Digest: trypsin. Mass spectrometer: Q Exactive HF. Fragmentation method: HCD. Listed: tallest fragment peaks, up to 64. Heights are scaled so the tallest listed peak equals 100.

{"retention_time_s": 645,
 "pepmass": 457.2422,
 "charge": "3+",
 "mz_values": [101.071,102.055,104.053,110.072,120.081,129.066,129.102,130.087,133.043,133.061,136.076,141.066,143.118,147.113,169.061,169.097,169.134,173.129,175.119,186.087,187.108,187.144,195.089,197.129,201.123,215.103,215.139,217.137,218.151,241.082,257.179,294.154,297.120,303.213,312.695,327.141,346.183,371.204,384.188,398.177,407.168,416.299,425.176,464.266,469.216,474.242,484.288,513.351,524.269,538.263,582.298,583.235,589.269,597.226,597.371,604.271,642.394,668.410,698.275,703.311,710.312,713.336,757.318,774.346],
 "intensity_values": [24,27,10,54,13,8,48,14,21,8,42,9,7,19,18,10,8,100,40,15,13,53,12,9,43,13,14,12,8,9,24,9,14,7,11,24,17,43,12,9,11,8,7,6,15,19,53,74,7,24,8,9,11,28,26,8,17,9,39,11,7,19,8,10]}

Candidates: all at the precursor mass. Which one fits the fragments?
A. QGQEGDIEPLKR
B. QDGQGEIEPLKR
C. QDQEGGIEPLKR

Chosen: A (QGQEGDIEPLKR). The matched b and y ions number 8 for A, 6 for B and 6 for C.

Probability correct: 99%
Peak annotations:
101.071,a1
102.055,immonium E
169.061,b2-NH3
175.119,y1
186.087,b2
257.179,y4++
297.120,b3-NH3
303.213,y2
312.695,y5-H2O++
416.299,y3
425.176,b4-H2O
464.266,y8++
513.351,y4
597.226,b6-H2O
642.394,y5
710.312,b7-H2O